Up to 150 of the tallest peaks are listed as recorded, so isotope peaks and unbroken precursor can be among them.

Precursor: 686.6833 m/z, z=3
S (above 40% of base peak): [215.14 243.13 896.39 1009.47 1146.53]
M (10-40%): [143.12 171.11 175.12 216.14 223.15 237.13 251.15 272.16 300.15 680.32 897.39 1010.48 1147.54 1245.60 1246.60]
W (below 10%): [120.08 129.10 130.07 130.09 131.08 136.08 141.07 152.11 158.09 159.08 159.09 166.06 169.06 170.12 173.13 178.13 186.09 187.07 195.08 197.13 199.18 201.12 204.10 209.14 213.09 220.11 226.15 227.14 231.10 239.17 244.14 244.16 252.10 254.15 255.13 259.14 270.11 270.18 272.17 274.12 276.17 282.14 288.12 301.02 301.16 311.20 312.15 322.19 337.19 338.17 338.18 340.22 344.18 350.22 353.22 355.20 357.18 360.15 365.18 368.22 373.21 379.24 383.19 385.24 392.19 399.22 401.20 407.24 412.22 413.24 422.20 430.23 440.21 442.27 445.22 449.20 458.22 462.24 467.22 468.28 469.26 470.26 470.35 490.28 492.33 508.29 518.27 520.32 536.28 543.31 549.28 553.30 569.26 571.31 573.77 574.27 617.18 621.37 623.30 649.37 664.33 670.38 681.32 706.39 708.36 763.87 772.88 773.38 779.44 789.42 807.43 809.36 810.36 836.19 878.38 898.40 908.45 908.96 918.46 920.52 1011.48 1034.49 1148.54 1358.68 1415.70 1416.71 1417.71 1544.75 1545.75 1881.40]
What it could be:
#1 LETGIEGLVHISEMSWTR, 0.99
Calculated monoisotopic mass: 2057.0252 Da; Error: +1.4 ppm; Explained intensity: 77%; Measured neutral mass: 2057.028 Da
Fragment matches: 131.08 -> int. TG-CO | 141.07 -> int. TG-H2O | 143.12 -> int. GI-CO | 158.09 -> y1-NH3 | 159.08 -> int. TG | 159.09 -> imm(W) | 169.06 -> int. EG-H2O | 171.11 -> int. GI | 173.13 -> int. IS-CO | 175.12 -> y1 | 187.07 -> int. EG | 201.12 -> int. IS | 209.14 -> int. VH-CO | 213.09 -> int. ET-H2O | 215.14 -> a2 | 216.14 -> a2 M+1 | 223.15 -> int. HI-CO | 231.10 -> int. ET | 237.13 -> int. VH | 243.13 -> b2 | 244.14 -> b2 M+1 | 251.15 -> int. HI | 254.15 -> int. TGI-H2O | 259.14 -> y2-NH3 | 270.11 -> int. ETG-H2O | 270.18 -> int. GLV | 272.16 -> int. TGI | 274.12 -> int. SW | 276.17 -> y2 | 282.14 -> int. GIE-H2O | 288.12 -> int. ETG | 300.15 -> int. GIE | 301.16 -> int. GIE M+1 | 338.18 -> int. HIS | 344.18 -> b3 | 350.22 -> int. LVH | 357.18 -> int. GIEG | 373.21 -> a4 | 383.19 -> b4-H2O | 399.22 -> int. EGLV | 401.20 -> b4 | 407.24 -> int. GLVH | 413.24 -> int. IEGL | 445.22 -> y3-NH3 | 462.24 -> y3 | 467.22 -> int. HISE | 549.28 -> y4 | 573.77 -> y9^2+ | 574.27 -> y9^2+ M+1 | 623.30 -> y10^2+ | 680.32 -> y5 | 681.32 -> y5 M+1 | 708.36 -> y12^2+ | 763.87 -> y13-H2O^2+ | 772.88 -> y13^2+ | 773.38 -> y13^2+ M+1 | 809.36 -> y6 | 810.36 -> y6 M+1 | 878.38 -> y7-H2O | 896.39 -> y7 | 897.39 -> y7 M+1 | 898.40 -> y7 M+2 | 908.45 -> y16^2+ | 908.96 -> y16^2+ M+1 | 1009.47 -> y8 | 1010.48 -> y8 M+1 | 1011.48 -> y8 M+2 | 1146.53 -> y9 | 1147.54 -> y9 M+1 | 1148.54 -> y9 M+2 | 1245.60 -> y10 | 1246.60 -> y10 M+1 | 1358.68 -> y11 | 1415.70 -> y12 | 1416.71 -> y12 M+1 | 1417.71 -> y12 M+2 | 1544.75 -> y13 | 1545.75 -> y13 M+1

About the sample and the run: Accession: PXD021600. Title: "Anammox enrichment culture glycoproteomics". The study's record names Candidatus Kuenenia stuttgartensis and Candidatus Brocadia sapporoensis. Recorded for this sample: material: enrichment culture biomass. The protease used was trypsin. Mass spectrometer: Q Exactive. Fragmentation method: HCD.